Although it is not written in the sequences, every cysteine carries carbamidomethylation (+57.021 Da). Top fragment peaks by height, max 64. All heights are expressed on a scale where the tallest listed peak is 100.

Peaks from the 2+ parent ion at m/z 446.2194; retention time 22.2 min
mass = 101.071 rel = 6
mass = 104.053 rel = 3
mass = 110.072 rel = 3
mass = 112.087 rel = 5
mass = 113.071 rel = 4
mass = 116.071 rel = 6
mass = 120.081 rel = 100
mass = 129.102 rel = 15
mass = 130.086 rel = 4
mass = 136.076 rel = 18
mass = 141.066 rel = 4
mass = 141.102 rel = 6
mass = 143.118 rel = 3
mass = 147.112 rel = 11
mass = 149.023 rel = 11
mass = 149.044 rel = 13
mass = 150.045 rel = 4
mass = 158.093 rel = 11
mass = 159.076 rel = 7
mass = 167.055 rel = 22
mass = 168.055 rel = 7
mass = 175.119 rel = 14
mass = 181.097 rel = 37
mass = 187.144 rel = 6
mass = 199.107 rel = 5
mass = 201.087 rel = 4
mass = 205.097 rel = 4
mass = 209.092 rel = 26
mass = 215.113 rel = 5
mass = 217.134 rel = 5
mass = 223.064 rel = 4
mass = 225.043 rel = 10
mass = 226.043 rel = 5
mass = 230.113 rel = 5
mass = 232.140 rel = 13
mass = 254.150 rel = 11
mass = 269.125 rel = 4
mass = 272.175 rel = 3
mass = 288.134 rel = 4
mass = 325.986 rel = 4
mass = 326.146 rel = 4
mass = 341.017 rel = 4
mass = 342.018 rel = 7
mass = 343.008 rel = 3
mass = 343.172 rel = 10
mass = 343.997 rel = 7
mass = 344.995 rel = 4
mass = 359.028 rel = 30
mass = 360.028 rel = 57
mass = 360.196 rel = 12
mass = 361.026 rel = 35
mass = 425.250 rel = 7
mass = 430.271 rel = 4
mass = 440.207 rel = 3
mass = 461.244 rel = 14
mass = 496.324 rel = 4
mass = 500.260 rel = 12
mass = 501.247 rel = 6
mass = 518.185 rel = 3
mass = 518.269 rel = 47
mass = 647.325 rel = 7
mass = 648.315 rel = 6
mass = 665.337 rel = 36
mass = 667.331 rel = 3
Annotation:
ion	m/z
y1	175.119
y2	232.140
y3	360.196
y4	461.244
y5	518.269
y6	665.337
y1-NH3	158.093
y2-NH3	215.113
y3-NH3	343.172
y5-H2O	500.260
y5-NH3	501.247
y6-H2O	647.325
y6-NH3	648.315
b2-H2O	209.092
a2	199.107
internal-GT-H2O	141.066
internal-GT	159.076
internal-FG	205.097
internal-TQ	230.113
imm(Q)	101.071
imm(R-NH3)	112.087
imm(F)	120.081
Peptide candidates:
* EPFGTQGR (high, 99%)
Modifications: none
Calculated monoisotopic mass: 890.4246 Da
Error: -0.4 ppm
Cleavages seen: 6 of 7
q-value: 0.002
Source protein: Glucose-6-phosphate 1-dehydrogenase (G6pd, P12646)
Species: Drosophila melanogaster

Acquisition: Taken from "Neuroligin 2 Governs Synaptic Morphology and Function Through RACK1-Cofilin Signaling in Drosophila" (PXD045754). The sample originates from Drosophila melanogaster. Conditions of this sample: extract: affinity pull-down. Proteolytic enzyme: trypsin. For these measurements the instrument was Q Exactive and fragmentation was done by HCD.